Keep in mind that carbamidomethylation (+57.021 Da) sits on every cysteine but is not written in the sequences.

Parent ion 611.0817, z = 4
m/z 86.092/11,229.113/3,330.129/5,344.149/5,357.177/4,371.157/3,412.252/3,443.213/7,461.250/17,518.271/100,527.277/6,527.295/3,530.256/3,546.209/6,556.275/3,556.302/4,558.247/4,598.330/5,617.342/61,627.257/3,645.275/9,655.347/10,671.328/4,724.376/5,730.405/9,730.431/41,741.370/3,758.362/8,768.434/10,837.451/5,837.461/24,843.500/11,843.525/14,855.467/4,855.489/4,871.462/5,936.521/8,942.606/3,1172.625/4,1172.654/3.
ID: VALQDAGLSVSDIDDVILVGGQTR (99%)
Modified residues: none | Elemental formula: C104H177N29O38 | Monoisotopic mass: 2440.2809 Da | Precursor error: +6.9 ppm | Intensity explained: 67% | Cleavages seen: 12 of 23 | From protein: Chaperone protein DnaK (dnaK, P0A6Z0) | Taxon: Escherichia coli | Precursor neutral mass: 2440.298 Da
Annotation: y4 (461.250) | y5 (518.271) | y6 (617.342) | y7 (730.431) | y8 (843.500) | y11 (1172.625) | y16^2 (837.451) | b4 (412.252) | b5 (527.277) | b6 (598.330) | b7 (655.347) | b8 (768.434) | b9 (855.467) | b10-H2O (936.521) | int(DID) (344.149) | int(LQD) (357.177)

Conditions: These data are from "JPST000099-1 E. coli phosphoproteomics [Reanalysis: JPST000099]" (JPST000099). The sample material stems from Escherichia coli. Experimental condition: extract: phosphopeptide enrichment. Digest: trypsin. The measurements were made on TripleTOF 5600.